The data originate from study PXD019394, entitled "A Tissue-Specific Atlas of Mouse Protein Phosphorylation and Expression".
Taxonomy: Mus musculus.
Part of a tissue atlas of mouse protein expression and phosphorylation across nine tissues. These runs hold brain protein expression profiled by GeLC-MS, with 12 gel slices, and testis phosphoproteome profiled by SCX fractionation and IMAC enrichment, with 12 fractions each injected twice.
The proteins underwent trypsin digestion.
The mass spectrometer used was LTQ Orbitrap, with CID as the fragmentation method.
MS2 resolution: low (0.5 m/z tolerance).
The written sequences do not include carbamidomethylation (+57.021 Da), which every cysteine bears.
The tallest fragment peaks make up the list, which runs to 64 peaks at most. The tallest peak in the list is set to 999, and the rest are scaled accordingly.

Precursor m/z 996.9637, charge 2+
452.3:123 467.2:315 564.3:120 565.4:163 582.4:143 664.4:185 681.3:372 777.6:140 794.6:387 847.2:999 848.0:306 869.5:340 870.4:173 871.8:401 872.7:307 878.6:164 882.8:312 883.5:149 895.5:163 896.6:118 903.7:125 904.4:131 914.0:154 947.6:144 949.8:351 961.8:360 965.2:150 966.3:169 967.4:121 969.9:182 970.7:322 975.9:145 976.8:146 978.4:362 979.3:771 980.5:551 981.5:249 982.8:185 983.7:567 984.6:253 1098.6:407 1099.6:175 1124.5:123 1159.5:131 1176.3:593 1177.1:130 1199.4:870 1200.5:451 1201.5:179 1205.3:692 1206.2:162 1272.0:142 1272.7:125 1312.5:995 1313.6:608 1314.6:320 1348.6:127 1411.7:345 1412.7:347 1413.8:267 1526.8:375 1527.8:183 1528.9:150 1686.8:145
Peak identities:
467.2	y3 +CCK
869.5	y6 +CEI
1098.6	y8 +TQ
1199.4	y9 +T
1312.5	y10 +I
1411.7	y11 +V
847.2	y14^2+ +PAL
882.8	y15^2+ +A
582.4	b6
681.3	b7 +V
794.6	b8 +I
895.5	b9 +T
1124.5	b11 +TQ
1526.8	b14 +CEI
1686.8	b15 +C
452.3	b5-17
564.3	b6-18
565.4	b6-17
664.4	b7-17
878.6	b9-17
870.4	y6 isotope
896.6	b9 isotope
1099.6	y8 isotope
1200.5	y9 isotope
1313.6	y10 isotope
1412.7	y11 isotope
1527.8	b14 isotope
Putative peptide: NDAPALVITTQCEICCK (prob. 99%)
Mods: only the fixed ones
Molecular formula: C81H137N23O29S3
Matched intensity: 48%
Bond coverage: 9 of 16
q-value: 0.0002
Protein match: Intermembrane lipid transfer protein VPS13A (Vps13a, Q5H8C4)
Location: 1565-1581
Organism: Mus musculus
Neutral mass: 1991.913 Da